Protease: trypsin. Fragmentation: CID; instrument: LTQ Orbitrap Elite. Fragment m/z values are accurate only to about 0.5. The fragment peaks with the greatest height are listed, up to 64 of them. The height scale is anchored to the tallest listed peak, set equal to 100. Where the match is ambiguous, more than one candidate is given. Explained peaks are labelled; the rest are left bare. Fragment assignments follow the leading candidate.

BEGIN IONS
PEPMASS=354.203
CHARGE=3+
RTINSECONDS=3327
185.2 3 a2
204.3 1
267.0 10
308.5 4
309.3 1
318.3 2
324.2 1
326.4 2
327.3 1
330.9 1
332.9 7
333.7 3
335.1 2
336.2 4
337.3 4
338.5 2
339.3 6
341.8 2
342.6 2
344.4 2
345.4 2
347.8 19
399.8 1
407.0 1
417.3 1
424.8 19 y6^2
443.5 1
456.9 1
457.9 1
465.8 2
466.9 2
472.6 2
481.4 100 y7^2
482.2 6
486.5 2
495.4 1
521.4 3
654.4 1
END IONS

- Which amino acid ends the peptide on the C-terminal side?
  K, lysine.

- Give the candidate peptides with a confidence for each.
  1. VLH[+57.0215]FFNVK: highly likely

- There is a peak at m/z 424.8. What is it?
  m/z 424.8 is identified as y6^2, representing the last 6 residues (HFFNVK), charge 2+.

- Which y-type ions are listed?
  y6 and y7.

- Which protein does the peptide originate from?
  SEC24 homolog D, COPII coat complex component (ENSRNOG00000070921, A0A8I6AII2), residues 513 to 520 (not unique: other genes encoding it, 2).

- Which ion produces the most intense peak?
  m/z 481.4 is y7^2: the last 7 residues (LHFFNVK), charge 2+.